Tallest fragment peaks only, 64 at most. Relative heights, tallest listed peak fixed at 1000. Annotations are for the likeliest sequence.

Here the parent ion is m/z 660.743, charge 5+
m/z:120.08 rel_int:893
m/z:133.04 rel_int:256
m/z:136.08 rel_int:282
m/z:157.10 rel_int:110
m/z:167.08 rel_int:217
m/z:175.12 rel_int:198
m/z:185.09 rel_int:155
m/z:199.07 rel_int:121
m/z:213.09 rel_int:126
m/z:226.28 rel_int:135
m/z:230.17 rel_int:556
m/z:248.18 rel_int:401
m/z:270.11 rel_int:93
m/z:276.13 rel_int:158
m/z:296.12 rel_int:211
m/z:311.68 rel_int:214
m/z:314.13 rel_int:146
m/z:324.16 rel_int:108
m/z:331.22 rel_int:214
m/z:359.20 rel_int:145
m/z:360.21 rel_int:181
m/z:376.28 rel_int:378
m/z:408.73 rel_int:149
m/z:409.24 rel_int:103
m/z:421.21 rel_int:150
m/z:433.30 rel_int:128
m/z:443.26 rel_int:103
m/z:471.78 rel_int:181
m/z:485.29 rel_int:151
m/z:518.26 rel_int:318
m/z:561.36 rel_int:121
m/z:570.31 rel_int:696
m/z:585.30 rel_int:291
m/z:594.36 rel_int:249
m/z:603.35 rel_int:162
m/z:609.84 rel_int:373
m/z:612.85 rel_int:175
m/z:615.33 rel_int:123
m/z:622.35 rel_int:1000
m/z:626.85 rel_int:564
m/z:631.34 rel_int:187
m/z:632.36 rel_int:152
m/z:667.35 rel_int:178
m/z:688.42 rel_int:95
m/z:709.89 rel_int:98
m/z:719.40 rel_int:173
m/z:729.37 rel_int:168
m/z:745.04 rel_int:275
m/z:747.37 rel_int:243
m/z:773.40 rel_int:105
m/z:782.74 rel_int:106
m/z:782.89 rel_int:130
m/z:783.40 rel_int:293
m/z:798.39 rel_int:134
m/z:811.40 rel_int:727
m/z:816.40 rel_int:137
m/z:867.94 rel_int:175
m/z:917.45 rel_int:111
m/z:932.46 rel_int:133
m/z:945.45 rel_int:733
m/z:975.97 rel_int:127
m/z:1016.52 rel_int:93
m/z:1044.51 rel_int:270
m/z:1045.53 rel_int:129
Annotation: 175.12 (y1 +R), 359.20 (y3 +SP), 585.30 (y5 +PE), 471.78 (y6^2 +K(tmt)), 609.84 (y8^2 +FE), 667.35 (y9^2 +D), 747.37 (y10^2 +C(cam)), 782.89 (y11^2 +A), 811.40 (y12^2 +G), 867.94 (y13^2 +L), 932.46 (y14^2 +E), 975.97 (y15^2 +S), 331.22 (b1 +(tmt)-T), 485.29 (b3 +PG), 622.35 (b4 +H), 311.68 (b4^2), 719.40 (b5 +P), 360.21 (b5^2), 408.73 (b6^2 +P), 570.31 (b9^2 +PPE), 626.85 (b10^2 +I), 709.89 (b12-H2O^2), 594.36 (a4), 157.10 (PS-CO internal), 167.08 (PS-H2O internal), 185.09 (PS internal), 296.12 (PSE-H2O internal), 314.13 (PSE internal), 324.16 (PPE internal), 421.21 (PPPE internal), 518.26 (PPPPE internal), 120.08 (imm(F)), 133.04 (imm(C(cam))), 230.17 (intact tag)
Top candidate: (tmt)-TPGHPPPPEIPSELGAC(cam)DFEK(tmt)PESPR (confidence 0.99)
Mods: a TMT 6/10/11-plex tag on the N-terminus, carbamidomethylation on C17 and a TMT 6/10/11-plex tag on K21; From protein: Golgi-specific brefeldin A-resistance guanine nucleotide exchange factor 1 (GBF1, Q92538); Residues: 1751-1776; Organism: Homo sapiens; Measured neutral mass: 3298.679 Da; Residues the ladder does not order: P2-G3, P7-E9, F19-E20, P22-E23, S24-P25

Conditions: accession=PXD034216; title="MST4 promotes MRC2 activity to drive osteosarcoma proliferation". This sample is of Homo sapiens origin. Conditions of this sample: strain: SaOS-2; material: osteosarcoma cells; tmt mix: MST4 overexpression and empty vector control, three replicates each. Digest: trypsin. Spectra were recorded on Orbitrap Fusion using HCD fragmentation.